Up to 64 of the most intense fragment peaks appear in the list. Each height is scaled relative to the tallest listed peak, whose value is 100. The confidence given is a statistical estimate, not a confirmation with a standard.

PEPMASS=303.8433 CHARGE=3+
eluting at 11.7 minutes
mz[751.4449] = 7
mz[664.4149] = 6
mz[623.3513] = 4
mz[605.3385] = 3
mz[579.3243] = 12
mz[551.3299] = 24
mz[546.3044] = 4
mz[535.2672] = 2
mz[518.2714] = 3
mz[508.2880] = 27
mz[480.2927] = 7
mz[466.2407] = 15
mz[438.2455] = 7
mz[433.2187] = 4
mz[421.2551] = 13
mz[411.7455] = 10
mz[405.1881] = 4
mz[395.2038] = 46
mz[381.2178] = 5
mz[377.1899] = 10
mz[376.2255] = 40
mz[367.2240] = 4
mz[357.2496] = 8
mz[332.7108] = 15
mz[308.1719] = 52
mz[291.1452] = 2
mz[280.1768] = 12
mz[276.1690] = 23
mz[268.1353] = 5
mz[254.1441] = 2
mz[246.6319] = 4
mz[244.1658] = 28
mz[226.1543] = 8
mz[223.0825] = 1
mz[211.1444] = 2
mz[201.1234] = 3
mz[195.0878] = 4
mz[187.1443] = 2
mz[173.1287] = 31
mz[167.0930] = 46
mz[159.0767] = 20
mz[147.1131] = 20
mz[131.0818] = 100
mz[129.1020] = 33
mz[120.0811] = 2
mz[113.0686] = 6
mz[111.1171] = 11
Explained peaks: a2 (131.0818), internal LH(cam) (308.1719), internal SLH(cam) (395.2038), y6++ (376.2255), y1-H2O (129.1020), internal SL-CO (173.1287), y2 (244.1658), internal SLH(cam)L (508.2880), y4 (551.3299), y4++ (276.1690), b2 (159.0767), y1 (147.1131), y5++ (332.7108), internal ASLH(cam) (466.2407), internal LH(cam)L (421.2551), internal LH(cam)-CO (280.1768), y7++ (411.7455), y2-H2O (226.1543), y3 (357.2496), y6 (751.4449), y5 (664.4149), b5-H2O++ (268.1353), y6-H2O++ (367.2240), internal SL (201.1234), b5-H2O (535.2672), internal LP (211.1444)
Sequence: SASLH(cam)LPK
Certainty: 90%
Calculated monoisotopic mass: 908.5080 Da | Explained intensity: 80% | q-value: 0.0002 | Protein's organism: Homo sapiens | Precursor neutral mass: 908.508 Da

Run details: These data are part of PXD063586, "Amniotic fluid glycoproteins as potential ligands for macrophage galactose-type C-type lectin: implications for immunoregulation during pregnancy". Sampled organism(s): Homo sapiens. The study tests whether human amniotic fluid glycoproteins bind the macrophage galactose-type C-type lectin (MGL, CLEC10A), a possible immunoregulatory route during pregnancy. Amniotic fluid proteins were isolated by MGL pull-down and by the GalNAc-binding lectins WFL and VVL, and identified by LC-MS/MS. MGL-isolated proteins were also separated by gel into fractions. Protease used: trypsin. Instrument of acquisition: Orbitrap Exploris 480.